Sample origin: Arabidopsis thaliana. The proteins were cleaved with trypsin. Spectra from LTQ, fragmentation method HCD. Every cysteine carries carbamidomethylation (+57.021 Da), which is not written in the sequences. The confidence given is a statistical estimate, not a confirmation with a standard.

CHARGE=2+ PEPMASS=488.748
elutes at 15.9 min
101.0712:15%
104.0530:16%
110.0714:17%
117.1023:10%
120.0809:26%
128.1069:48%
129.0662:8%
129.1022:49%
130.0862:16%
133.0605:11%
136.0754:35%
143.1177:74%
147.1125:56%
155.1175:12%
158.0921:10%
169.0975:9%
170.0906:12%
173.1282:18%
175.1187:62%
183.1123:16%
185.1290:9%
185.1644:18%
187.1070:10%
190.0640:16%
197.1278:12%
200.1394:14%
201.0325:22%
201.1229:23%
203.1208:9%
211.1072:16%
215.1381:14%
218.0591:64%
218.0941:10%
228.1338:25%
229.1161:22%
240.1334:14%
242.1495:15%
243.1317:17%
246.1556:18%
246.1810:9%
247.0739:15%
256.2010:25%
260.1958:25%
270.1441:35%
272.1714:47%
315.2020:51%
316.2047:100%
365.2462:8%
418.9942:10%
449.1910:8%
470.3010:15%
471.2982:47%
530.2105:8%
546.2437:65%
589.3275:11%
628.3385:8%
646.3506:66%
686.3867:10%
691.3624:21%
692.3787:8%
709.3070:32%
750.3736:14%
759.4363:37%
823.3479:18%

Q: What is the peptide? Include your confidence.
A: GCIGTLEAR (prob. 98%)

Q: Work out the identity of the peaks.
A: y1-NH3 (158.0921) | y1 (175.1187) | a2 (190.0640) | b2 (218.0591) | y2 (246.1556) | y5 (589.3275) | y6-H2O (628.3385) | y6 (646.3506) | y7 (759.4363)

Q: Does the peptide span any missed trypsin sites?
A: The peptide contains none.

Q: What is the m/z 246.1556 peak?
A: m/z 246.1556 corresponds to y2, i.e. the last 2 residues (AR), charge 1+.